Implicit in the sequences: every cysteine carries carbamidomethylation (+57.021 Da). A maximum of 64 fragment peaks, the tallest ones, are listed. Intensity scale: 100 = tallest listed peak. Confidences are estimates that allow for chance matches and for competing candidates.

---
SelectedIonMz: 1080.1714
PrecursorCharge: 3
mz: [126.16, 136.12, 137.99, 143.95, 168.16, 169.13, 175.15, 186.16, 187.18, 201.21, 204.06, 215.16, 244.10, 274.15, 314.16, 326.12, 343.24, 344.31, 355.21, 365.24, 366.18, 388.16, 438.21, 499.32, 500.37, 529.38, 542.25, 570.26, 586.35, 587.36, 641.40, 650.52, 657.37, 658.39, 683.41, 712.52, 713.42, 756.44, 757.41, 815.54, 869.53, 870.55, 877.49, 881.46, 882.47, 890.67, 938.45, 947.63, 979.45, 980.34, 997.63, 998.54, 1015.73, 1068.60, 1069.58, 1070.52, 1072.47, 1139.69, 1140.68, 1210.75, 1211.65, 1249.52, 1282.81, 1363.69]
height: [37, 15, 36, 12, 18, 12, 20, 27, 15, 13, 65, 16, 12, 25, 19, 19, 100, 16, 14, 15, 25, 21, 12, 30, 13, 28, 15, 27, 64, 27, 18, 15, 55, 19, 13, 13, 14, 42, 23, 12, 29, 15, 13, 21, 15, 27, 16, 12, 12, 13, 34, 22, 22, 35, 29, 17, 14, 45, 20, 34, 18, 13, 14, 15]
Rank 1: none found
Neutral mass: 3237.492 Da

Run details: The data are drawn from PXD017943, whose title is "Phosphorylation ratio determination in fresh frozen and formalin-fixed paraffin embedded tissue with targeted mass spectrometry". The sample originates from Homo sapiens. Conditions of this sample: material: fresh frozen brain tissue; clinical group: normal brain. What were the spectra measured on? Orbitrap Fusion Lumos. Low-resolution MS/MS; allow 0.5 m/z on fragment masses.